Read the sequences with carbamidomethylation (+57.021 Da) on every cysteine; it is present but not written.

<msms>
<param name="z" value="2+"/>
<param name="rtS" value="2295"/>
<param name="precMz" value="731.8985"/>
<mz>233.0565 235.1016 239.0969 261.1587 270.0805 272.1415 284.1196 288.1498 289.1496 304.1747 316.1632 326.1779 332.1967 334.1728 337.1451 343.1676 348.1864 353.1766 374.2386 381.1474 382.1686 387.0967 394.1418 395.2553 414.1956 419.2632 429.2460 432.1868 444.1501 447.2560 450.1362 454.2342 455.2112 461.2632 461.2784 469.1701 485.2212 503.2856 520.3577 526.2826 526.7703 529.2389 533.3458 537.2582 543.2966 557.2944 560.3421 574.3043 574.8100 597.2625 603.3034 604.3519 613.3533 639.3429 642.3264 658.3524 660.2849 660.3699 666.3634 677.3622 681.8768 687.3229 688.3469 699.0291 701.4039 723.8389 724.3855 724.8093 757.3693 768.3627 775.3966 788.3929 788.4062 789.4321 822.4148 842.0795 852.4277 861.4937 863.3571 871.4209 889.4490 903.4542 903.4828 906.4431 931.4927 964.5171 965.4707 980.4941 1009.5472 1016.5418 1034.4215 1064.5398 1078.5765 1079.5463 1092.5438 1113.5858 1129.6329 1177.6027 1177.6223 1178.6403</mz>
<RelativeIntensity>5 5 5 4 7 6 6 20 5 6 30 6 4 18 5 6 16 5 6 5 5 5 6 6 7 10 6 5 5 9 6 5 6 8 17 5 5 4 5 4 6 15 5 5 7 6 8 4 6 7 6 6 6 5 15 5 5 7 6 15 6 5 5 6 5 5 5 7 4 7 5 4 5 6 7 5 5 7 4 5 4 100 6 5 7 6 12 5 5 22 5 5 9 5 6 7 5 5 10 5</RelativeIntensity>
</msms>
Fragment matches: 677.3622 [y6], 903.4542 [y8], 1016.5418 [y9], 1129.6329 [y10], 334.1728 [b3], 447.2560 [b4], 560.3421 [b5], 788.3929 [y7-H2O], 316.1632 [b3-H2O], 429.2460 [b4-H2O], 419.2632 [a4], 444.1501 [int(PECG)]
Call: VSFLIPECGLLSK
Confidence in the match: probable, 90%
PTMs: only the fixed ones; Theoretical neutral mass: 1461.7901 Da; Intensity explained: 30%; Bond coverage: 4 of 12; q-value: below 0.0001; Protein match: Ribonuclease P protein subunit p40 (Rpp40, Q8R1F9); Neutral mass: 1461.782 Da; Stretches of unproven order: V1-F3, P6-E7, C8-K13

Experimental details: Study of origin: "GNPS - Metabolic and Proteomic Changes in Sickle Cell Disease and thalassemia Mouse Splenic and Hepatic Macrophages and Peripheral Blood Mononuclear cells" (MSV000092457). Sample: Mus musculus. The sample: material: spleen macrophages; health: beta-thalassemia; genotype: Hbbth3/+ (heterozygous beta1/beta2 globin deletion). Digest: trypsin. Spectrometer: timsTOF Pro 2.